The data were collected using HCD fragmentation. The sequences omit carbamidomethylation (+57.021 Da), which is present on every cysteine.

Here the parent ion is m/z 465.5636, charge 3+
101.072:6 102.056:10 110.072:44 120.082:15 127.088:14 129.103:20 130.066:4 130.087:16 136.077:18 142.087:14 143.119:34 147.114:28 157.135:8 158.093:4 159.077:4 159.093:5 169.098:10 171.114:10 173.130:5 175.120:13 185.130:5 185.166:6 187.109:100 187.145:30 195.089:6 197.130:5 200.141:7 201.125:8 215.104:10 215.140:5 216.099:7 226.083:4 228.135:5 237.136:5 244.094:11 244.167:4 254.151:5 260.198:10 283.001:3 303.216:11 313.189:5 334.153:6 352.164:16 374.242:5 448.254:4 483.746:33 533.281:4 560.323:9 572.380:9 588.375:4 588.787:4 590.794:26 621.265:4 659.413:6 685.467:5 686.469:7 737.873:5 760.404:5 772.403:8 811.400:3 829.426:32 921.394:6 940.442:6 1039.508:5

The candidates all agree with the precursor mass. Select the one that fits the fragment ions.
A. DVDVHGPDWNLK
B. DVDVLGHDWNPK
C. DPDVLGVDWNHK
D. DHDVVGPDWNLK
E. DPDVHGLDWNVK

The answer is A. The number of matched b and y ions is 10 for A, 6 for B, 1 for C, 6 for D and 2 for E.

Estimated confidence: 99%
What each peak is:
  147.114 y1
  260.198 y2
  374.242 y3
  560.323 y4
  772.403 y6
  829.426 y7
  483.746 y8++
  533.281 y9++
  590.794 y10++
  215.104 b2
  129.103 y1-H2O
  130.087 y1-NH3
  187.109 a2
  195.089 int(HG)
  200.141 int(NL-CO)
  228.135 int(NL)
  237.136 int(VH)
  352.164 int(DVH)
  110.072 imm H
  159.093 imm W